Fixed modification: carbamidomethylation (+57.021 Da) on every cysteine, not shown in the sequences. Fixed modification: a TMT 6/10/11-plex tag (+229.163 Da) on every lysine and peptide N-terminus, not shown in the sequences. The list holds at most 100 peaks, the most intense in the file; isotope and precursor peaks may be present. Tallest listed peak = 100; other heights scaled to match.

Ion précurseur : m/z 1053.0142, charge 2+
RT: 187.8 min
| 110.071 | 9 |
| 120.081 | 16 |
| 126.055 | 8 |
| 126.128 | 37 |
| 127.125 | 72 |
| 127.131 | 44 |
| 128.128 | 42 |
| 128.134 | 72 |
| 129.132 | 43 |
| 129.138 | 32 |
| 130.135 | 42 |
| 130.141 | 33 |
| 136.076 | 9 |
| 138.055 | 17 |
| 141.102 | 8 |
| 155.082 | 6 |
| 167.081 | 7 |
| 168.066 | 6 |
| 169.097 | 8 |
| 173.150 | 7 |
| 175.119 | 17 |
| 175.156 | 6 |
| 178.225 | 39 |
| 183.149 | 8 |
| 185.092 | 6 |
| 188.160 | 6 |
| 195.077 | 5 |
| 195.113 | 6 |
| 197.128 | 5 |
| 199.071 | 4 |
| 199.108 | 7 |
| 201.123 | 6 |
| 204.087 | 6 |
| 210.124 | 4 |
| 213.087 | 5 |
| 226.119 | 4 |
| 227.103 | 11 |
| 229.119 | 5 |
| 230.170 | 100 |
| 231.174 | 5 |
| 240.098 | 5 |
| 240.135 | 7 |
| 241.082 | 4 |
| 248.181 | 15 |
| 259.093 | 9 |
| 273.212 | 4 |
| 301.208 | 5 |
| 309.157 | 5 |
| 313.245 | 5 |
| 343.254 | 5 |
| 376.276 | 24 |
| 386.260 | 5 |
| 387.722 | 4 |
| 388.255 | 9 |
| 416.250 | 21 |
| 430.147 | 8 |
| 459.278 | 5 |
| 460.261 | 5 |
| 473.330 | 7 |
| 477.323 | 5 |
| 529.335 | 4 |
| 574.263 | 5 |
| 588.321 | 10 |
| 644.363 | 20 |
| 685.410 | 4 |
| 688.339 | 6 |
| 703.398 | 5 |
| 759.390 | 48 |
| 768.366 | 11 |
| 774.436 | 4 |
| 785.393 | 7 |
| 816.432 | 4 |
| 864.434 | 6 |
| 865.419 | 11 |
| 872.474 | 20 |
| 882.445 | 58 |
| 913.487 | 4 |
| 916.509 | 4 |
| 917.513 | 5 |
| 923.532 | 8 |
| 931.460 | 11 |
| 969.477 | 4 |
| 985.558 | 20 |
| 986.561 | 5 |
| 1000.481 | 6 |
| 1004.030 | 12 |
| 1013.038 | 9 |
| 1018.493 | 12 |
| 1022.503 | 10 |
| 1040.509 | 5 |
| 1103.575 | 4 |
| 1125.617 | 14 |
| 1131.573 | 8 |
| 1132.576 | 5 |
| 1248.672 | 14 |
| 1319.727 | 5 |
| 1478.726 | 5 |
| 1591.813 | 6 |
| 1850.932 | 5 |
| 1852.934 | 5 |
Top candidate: WLDDLLAS[Phospho]PPPNSGSAR
Estimated confidence: 0.99
Alternatives: none found
PTMs: phosphorylation on S8; Formula: C87[13C]4H143N23[15N]O31P; Theoretical neutral mass: 2104.0193 Da; Error: -2.6 ppm; Intensity explained: 64%; Bonds covered: 10 of 16; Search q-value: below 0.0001; Source protein: 182 kDa tankyrase-1-binding protein (Tnks1bp1, P58871); Organism: Mus musculus; Order not fixed by the main ion series: A7-S8, P11-A16
Fragment assignments: y(1)+ = 175.12 | y(7)+ = 688.34 | y(8)+ = 785.39 | y(9)+ = 882.45 | b(1)+ = 416.25 | b(2)+ = 529.34 | b(3)+ = 644.36 | b(4)+ = 759.39 | b(5)+ = 872.47 | b(6)+ = 985.56 | y(6)-NH3+ = 574.26 | y(8)-NH3+ = 768.37 | y(9)-H2O+ = 864.43 | y(9)-NH3+ = 865.42 | y(11)-H3PO4+ = 1022.50 | y(13)-H3PO4+ = 1248.67 | y(15)-H3PO4+ = 1478.73 | y(16)-H3PO4+ = 1591.81 | b(8)-H3PO4+ = 1125.62 | b(10)-H3PO4+ = 1319.73 | a(1)+ = 388.26 | parent-H3PO4++ = 1004.03 | int. PPN = 309.16 | whole tag = 230.17 | reporter ion = 126.13 | reporter ion = 127.13 | reporter ion = 127.13 | reporter ion = 128.13 | reporter ion = 128.13 | reporter ion = 129.13 | reporter ion = 129.14 | reporter ion = 130.14 | reporter ion = 130.14 | whole tag iso1 = 231.17 | b(6)+ iso1 = 986.56

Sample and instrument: Taxonomy: Mus musculus. Phosphoproteomic comparison of IRE1 knockout mouse embryonic fibroblasts with knockout cells re-expressing HA-tagged IRE1, grown in 25 mM glucose medium. Biological replicates of both genotypes were TMT-labelled, pooled and analysed in a single multiplexed run after phosphopeptide enrichment. Sample details: strain: mouse embryonic fibroblasts; material: cells; medium: 25 mM glucose medium; extract: Fe-NTA phosphopeptide enrichment; mixed genotypes: IRE1 knockout and IRE1 knockout with IRE1-HA re-expression. The peptides come from proteins digested with trypsin. Instrument = Orbitrap Fusion Lumos; fragmentation = HCD.